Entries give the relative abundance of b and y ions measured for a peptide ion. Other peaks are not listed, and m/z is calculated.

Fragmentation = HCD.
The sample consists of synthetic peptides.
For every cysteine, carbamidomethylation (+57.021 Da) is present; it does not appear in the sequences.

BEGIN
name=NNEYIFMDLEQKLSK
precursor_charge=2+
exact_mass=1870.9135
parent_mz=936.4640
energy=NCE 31
147.113/60 (y1); 229.093/669 (b2);
234.145/190 (y2); 347.229/100 (y3);
358.136/919 (b3); 475.324/140 (y4);
521.199/549 (b4); 603.382/140 (y5);
619.826/40 (y10^2+); 634.283/150 (b5);
676.368/30 (y11^2+); 732.425/110 (y6);
757.900/70 (y12^2+); 781.352/50 (b6);
822.421/90 (y13^2+); 845.509/160 (y7);
879.443/40 (y14^2+); 960.536/300 (y8);
1091.577/400 (y9); 1238.645/999 (y10);
1269.546/30 (b10); 1351.729/420 (y11);
1514.792/250 (y12); 1643.835/70 (y13)
END

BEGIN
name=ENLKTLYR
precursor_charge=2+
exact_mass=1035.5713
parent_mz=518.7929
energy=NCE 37
175.119/220 (y1); 244.093/340 (b2);
338.182/130 (y2); 340.708/70 (y5^2+);
357.177/10 (b3); 397.250/40 (y6^2+);
451.266/230 (y3); 454.272/50 (y7^2+);
552.314/999 (y4); 680.409/649 (y5);
793.493/250 (y6); 907.536/20 (y7)
END

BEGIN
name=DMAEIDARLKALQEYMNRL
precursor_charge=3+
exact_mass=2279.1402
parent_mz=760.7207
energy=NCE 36
132.102/70 (y1); 247.075/999 (b2);
288.203/30 (y2); 318.112/490 (b3);
402.246/60 (y3); 447.154/260 (b4);
477.229/20 (y7^2+); 533.286/140 (y4);
560.238/20 (b5); 607.814/140 (b11^2+);
633.337/30 (y10^2+); 664.356/50 (b12^2+);
696.350/320 (y5); 767.930/40 (y12^2+);
803.448/739 (y13^2+); 825.392/320 (y6);
860.962/559 (y14^2+); 917.504/559 (y15^2+);
953.451/260 (y7); 982.025/649 (y16^2+);
1015.488/40 (b9); 1017.544/929 (y17^2+);
1066.535/70 (y8); 1137.572/110 (y9);
1143.583/40 (b10); 1327.704/20 (b12)
END

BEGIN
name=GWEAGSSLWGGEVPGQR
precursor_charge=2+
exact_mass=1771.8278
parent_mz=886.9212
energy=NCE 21
175.119/40 (y1); 244.108/130 (b2);
360.199/30 (y3); 373.151/90 (b3);
444.188/60 (b4); 457.252/999 (y4);
501.209/40 (b5); 556.320/130 (y5);
588.241/70 (b6); 665.331/20 (y13^2+);
675.273/40 (b7); 685.363/30 (y6);
700.849/100 (y14^2+); 742.384/120 (y7);
765.371/60 (y15^2+); 788.357/120 (b8);
799.406/440 (y8); 858.410/20 (y16^2+);
974.437/130 (b9); 985.485/370 (y9);
1031.458/50 (b10); 1098.569/120 (y10);
1185.601/120 (y11); 1217.522/110 (b12);
1272.633/80 (y12); 1316.591/310 (b13);
1329.655/120 (y13); 1400.692/60 (y14);
1413.643/10 (b14)
END

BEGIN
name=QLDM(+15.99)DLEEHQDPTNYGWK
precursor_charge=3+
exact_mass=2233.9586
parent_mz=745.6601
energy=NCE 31
147.113/260 (y1); 242.150/170 (b2);
333.192/160 (y2); 357.177/20 (b3);
390.214/240 (y3); 433.214/90 (y7^2+);
553.277/180 (y4); 564.237/20 (b9^2+);
623.286/280 (y10^2+); 667.320/120 (y5);
687.807/150 (y11^2+); 734.306/180 (b12^2+);
752.329/330 (y12^2+); 768.367/40 (y6);
808.871/320 (y13^2+); 865.420/999 (y7);
939.902/120 (y15^2+); 980.447/370 (y8);
997.415/240 (y16^2+); 1108.506/200 (y9);
1245.565/70 (y10)
END

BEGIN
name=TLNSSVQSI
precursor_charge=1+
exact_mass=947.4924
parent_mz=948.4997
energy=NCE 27
132.102/138 (y1); 215.139/310 (b2);
219.134/52 (y2); 329.182/999 (b3);
347.193/672 (y3); 416.214/534 (b4);
446.261/172 (y4); 503.246/482 (b5);
533.293/103 (y5); 602.314/655 (b6);
620.325/121 (y6); 730.373/413 (b7);
734.368/224 (y7); 817.405/362 (b8)
END